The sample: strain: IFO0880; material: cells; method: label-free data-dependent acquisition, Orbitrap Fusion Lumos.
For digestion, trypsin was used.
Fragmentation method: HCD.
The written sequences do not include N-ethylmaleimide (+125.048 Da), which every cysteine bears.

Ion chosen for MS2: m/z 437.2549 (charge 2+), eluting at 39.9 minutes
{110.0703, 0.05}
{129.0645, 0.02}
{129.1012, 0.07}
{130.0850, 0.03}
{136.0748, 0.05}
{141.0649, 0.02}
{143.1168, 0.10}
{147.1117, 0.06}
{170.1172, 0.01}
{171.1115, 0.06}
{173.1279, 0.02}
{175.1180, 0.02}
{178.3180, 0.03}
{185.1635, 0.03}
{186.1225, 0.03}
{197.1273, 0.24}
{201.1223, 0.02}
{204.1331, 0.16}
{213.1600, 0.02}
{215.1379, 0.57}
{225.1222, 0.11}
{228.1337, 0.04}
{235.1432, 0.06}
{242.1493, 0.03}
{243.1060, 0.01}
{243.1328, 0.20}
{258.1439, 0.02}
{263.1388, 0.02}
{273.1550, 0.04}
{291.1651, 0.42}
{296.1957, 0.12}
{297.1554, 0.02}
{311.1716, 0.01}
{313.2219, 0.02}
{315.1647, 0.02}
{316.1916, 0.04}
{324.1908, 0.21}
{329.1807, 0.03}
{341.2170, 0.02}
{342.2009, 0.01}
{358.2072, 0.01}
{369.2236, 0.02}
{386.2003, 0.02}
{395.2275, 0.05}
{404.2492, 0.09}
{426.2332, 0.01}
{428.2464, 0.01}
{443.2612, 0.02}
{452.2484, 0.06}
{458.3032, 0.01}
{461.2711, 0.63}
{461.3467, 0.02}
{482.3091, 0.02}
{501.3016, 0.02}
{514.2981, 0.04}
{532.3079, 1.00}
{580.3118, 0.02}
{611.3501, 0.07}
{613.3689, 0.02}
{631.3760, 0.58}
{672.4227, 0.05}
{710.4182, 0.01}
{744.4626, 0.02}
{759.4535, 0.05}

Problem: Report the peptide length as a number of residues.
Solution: The peptide is 9 residues long.

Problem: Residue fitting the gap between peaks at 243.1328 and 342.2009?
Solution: Spacing 99.0681 -> valine (V), residue mass 99.0684.

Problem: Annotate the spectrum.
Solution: 147.1117 -> y1 +K; 204.1331 -> y2 +G; 291.1651 -> y3 +S; 404.2492 -> y4 +L; 461.2711 -> y5 +G; 532.3079 -> y6 +A; 631.3760 -> y7 +V; 316.1916 -> y7^2+; 744.4626 -> y8 +L; 243.1328 -> b2 +EL; 342.2009 -> b3 +V; 129.1012 -> y1-H2O; 130.0850 -> y1-NH3; 186.1225 -> y2-H2O; 273.1550 -> y3-H2O; 443.2612 -> y5-H2O; 514.2981 -> y6-H2O; 258.1439 -> y6-NH3^2+; 613.3689 -> y7-H2O; 225.1222 -> b2-H2O; 324.1908 -> b3-H2O; 395.2275 -> b4-H2O; 452.2484 -> b5-H2O; 215.1379 -> a2; 428.2464 -> precursor-H2O^2+; 129.0645 -> internal-AG; 143.1168 -> internal-VA-CO; 171.1115 -> internal-VA; 173.1279 -> internal-LS-CO; 185.1635 -> internal-LV-CO; 201.1223 -> internal-LS; 213.1600 -> internal-LV; 228.1337 -> internal-VAG; 242.1493 -> internal-AGL; 315.1647 -> internal-GLSG; 329.1807 -> internal-AGLS; 341.2170 -> internal-LVAG

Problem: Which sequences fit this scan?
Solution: ELVAGLSGK (99%)

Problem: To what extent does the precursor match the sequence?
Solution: Referenced to the computed m/z of 437.2556, the error is -1.7 ppm.

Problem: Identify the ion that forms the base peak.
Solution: m/z 532.3079: y6, the last 6 residues (AGLSGK), charge 1+.